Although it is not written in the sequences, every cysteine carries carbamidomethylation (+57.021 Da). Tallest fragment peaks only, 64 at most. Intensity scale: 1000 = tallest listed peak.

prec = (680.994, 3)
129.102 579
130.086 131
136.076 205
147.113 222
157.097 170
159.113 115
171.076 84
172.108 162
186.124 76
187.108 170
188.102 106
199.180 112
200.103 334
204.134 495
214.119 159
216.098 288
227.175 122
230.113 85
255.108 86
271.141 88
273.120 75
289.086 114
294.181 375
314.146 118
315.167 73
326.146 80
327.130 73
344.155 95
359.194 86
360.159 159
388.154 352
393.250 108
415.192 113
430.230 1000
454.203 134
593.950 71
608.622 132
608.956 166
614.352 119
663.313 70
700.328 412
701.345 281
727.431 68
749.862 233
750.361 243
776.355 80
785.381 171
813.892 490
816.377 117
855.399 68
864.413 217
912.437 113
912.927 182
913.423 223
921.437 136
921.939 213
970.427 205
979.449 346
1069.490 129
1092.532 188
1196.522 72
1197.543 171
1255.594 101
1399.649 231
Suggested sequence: [Carbamyl]-GVNTGAVGSYIYDRDPEGK
Match confidence: 99%
Next best: none
Modified residues: carbamylation on the N-terminus
Formula: C87H133N25O32
Calculated monoisotopic mass: 2039.9548 Da
From protein: Cysteine-rich protein 2 (CRIP2, P52943)
Protein positions: 187-205
Species: Homo sapiens
Precursor neutral mass: 2039.960 Da
Order not shown by the fragments: G1-V2, G8-S9, D13-D15, P16-E17
Fragment assignments: {"y1": 147.113, "y2": 204.134, "y4": 430.230, "y7": 816.377, "y8": 979.449, "y9": 1092.532, "y10": 1255.594, "y12": 1399.649, "y12++": 700.328, "y13++": 749.862, "y14++": 785.381, "y15++": 813.892, "y16++": 864.413, "y17++": 921.437, "b2": 200.103, "b3": 314.146, "b4": 415.192, "y1-H2O": 129.102, "y1-NH3": 130.086, "y2-H2O": 186.124, "y2-NH3": 187.108, "y3-H2O": 315.167, "y17-H2O++": 912.437, "y17-NH3++": 912.927, "b5-H2O": 454.203, "a2": 172.108, "VG internal": 157.097, "NT-CO internal": 188.102, "VN internal": 214.119, "NT internal": 216.098, "TGA internal": 230.113, "NTG-H2O internal": 255.108, "NTG internal": 273.120, "NTGA internal": 344.155, "immonium Y": 136.076, "y13++ 13C": 750.361, "y17-NH3++ 13C": 913.423, "y17++ 13C": 921.939}

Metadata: Biological source: Homo sapiens. Sample conditions: material: cell line; strain: KURAMOCHI. Digestion enzyme: trypsin. Frag. method: HCD.